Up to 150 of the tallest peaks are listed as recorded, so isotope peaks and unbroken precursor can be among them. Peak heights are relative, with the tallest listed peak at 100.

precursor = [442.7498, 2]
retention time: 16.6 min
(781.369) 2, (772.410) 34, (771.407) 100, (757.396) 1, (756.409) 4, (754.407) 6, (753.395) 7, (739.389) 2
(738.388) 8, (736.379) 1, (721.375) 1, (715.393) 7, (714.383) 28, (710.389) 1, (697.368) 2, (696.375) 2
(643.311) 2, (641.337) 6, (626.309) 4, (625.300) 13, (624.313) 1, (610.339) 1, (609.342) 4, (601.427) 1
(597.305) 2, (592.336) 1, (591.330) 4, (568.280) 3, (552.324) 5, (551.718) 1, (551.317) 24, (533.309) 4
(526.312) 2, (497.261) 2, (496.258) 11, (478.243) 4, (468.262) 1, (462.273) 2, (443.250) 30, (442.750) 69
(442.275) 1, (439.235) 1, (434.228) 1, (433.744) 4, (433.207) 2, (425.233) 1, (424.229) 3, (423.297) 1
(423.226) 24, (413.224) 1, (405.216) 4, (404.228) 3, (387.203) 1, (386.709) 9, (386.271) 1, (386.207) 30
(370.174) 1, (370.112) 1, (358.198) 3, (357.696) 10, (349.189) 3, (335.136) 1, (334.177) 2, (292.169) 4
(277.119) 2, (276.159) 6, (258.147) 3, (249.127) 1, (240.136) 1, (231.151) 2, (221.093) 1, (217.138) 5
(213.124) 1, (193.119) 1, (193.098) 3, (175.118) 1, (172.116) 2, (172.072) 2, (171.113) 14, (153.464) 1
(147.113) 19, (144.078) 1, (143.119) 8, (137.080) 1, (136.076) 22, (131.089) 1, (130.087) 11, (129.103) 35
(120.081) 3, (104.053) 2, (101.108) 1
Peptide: LGYKFEK [0.99]
Monoisotopic mass: 883.4804 Da; Precursor mass error: +5.3 ppm
Peaks accounted for: y1+ 147.113, y2+ 276.159, y3+ 423.226, y4+ 551.317, y5+ 714.383, y5++ 357.696, y6+ 771.407, y6++ 386.207, b2+ 171.113, b3+ 334.177, b4+ 462.273, b5+ 609.342, b6+ 738.388, y1-H2O+ 129.103, y1-NH3+ 130.087, y2-H2O+ 258.147, y3-H2O+ 405.216, y4-H2O+ 533.309, y5-H2O+ 696.375, y6-H2O+ 753.395, b5-H2O+ 591.330, a2+ 143.119, a6+ 710.389, p-H2O++ 433.744, p++ 442.750, GY-CO internal 193.098, GY internal 221.093, FE internal 277.119, YK internal 292.169, GYK internal 349.189, YKF internal 439.235, GYKF internal 496.258, YKFE internal 568.280, imm K 101.108, imm F 120.081, imm Y 136.076, y1-NH3+ isotope 131.089, imm Y isotope 137.080, b2+ isotope 172.116, y5++ isotope 358.198, y6++ isotope 386.709, y3+ isotope 424.229, y3+ 2nd isotope 425.233, p++ isotope 443.250, GYKF internal isotope 497.261, y4+ isotope 552.324, b5-H2O+ isotope 592.336, y5+ isotope 715.393, b6+ isotope 739.389, y6+ isotope 772.410

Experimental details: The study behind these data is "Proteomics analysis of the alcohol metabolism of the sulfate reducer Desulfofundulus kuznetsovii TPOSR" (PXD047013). Origin (species): Desulfofundulus sp. TPOSR. The proteins were cleaved with trypsin. The mass spectrometer used was Orbitrap Exploris 480, with HCD as the fragmentation method.